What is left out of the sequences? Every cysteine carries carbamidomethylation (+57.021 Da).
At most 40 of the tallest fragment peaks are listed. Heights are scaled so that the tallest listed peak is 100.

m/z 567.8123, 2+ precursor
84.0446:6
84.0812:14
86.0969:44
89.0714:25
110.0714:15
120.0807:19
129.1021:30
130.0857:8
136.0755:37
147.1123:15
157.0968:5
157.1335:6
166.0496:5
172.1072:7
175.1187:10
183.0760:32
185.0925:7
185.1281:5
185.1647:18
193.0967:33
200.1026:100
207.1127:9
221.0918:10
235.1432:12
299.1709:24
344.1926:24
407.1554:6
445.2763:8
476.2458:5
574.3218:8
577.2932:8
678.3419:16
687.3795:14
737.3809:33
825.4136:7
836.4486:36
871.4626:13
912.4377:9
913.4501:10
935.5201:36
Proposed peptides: {"AQVVYENLAK": "high"}
Calculated monoisotopic mass: 1133.6081 Da; Error: +1.7 ppm; Matched intensity: 62%; Backbone bonds with an ion: 6 of 9; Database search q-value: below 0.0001; Protein's organism: Nasonia vitripennis; Precursor neutral mass: 1133.610 Da
Identified fragments: imm(E-H2O) at 84.04 | imm(K-NH3) at 84.08 | imm(L/I) at 86.10 | y1-H2O at 129.10 | y1-NH3 at 130.09 | imm(Y) at 136.08 | y1 at 147.11 | LA-CO internal at 157.13 | a2 at 172.11 | b2-NH3 at 183.08 | LA internal at 185.13 | b2 at 200.10 | b3 at 299.17 | YEN internal at 407.16 | y4 at 445.28 | y5 at 574.32 | y6 at 737.38 | y7 at 836.45 | y8 at 935.52
Apparently also in the isolation window: GYSFTTTAER (2+, m/z 566.77): y1 at 175.12 | b2 at 221.09 | y4 at 476.25 | y5 at 577.29 | y6 at 678.34 | y7 at 825.41 | y8 at 912.44

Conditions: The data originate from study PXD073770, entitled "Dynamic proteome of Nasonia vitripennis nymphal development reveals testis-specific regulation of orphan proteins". The specimen is from Nasonia vitripennis. The peptides come from proteins digested with trypsin. Acquired on Q Exactive HF.